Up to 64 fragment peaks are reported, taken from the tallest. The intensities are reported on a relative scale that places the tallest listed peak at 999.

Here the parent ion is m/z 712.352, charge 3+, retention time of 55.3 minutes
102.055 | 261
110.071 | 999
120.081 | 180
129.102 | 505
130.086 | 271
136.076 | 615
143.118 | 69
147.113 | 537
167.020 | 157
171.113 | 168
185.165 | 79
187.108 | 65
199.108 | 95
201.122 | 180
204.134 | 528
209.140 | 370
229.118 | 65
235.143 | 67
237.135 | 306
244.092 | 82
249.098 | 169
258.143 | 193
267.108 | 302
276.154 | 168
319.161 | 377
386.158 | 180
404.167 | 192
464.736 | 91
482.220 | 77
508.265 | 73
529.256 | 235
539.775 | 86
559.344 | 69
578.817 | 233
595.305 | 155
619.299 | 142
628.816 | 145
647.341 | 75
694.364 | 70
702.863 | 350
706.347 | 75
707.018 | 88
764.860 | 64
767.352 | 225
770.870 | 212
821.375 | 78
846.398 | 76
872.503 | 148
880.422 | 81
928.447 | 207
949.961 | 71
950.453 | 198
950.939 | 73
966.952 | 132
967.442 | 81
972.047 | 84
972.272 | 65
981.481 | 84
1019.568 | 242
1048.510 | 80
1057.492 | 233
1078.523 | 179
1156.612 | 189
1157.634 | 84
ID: HVDRPPPEEPTIGDIYN(deam)GK [0.99]
Mods: deamidation on N17; Explained intensity: 63%; From protein: ATP-dependent RNA helicase DHX8 (DHX8, Q14562); Taxon: Homo sapiens; Order not fixed by the main ion series: H1-V2, D3-R4, P5-E8, T11-I12, G13-D14
Labelled peaks: 102.055 immonium E; 110.071 immonium H; 129.102 y1-H2O; 130.086 y1-NH3; 136.076 immonium Y; 143.118 IG-CO internal; 147.113 y1; 171.113 IG internal; 187.108 y2-NH3; 199.108 PT internal; 201.122 DI-CO internal; 204.134 y2; 209.140 a2; 229.118 DI internal; 237.135 b2; 319.161 y3; 464.736 b8++; 482.220 y4; 508.265 b4; 529.256 b9++; 539.775 y10++; 595.305 y5; 619.299 b11-H2O++; 706.347 parent-H2O+++; 767.352 y7; 770.870 b14++; 928.447 b8; 949.961 y17++; 981.481 y9; 1057.492 b9; 1078.523 y10

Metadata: This sample is of Homo sapiens origin. The sample: method: Q Exactive, LC-MS/MS. Digestion of the proteins employed trypsin. MS2 fragmentation method: HCD.